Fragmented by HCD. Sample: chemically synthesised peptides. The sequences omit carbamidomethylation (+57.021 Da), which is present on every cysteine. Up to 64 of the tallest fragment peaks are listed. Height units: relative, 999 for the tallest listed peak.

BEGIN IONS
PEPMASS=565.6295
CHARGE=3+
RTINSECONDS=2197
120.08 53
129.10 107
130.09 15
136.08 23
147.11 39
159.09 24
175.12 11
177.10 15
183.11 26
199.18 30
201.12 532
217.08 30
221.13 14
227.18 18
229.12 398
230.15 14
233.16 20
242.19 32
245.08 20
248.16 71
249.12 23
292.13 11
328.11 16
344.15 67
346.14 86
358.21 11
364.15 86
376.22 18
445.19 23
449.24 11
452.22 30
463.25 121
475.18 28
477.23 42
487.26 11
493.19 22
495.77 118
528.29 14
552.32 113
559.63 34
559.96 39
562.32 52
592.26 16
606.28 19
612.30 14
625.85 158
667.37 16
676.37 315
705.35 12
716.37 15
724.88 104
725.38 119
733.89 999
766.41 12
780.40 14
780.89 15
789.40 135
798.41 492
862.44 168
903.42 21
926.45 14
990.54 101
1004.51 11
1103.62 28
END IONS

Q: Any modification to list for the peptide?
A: No reportable modification.

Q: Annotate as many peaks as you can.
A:
mz,ion
147.11,y(1)
248.16,y(2)
376.22,y(3)
463.25,y(4)
562.32,y(5)
862.44,y(7)
990.54,y(8)
495.77,y(8)^2
1103.62,y(9)
552.32,y(9)^2
625.85,y(10)^2
733.89,y(12)^2
798.41,y(13)^2
229.12,b(2)
344.15,b(3)
445.19,b(4)
592.26,b(5)
705.35,b(6)
129.10,y(1)-H2O
130.09,y(1)-NH3
230.15,y(2)-H2O
358.21,y(3)-H2O
487.26,y(8)-NH3^2
667.37,y(11)-H2O^2
724.88,y(12)-H2O^2
725.38,y(12)-NH3^2
789.40,y(13)-H2O^2
201.12,a(2)
559.63,precursor-H2O^3
559.96,precursor-NH3^3
217.08,int DT
221.13,int TF-CO
242.19,int IK
245.08,int ED
249.12,int TF
346.14,int DTF-H2O
364.15,int DTF
477.23,int DTFI
493.19,int EDTF
528.29,int KWNV
120.08,imm F
159.09,imm W

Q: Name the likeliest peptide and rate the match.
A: VEDTFIKWNVSQTK
Confidence: 0.99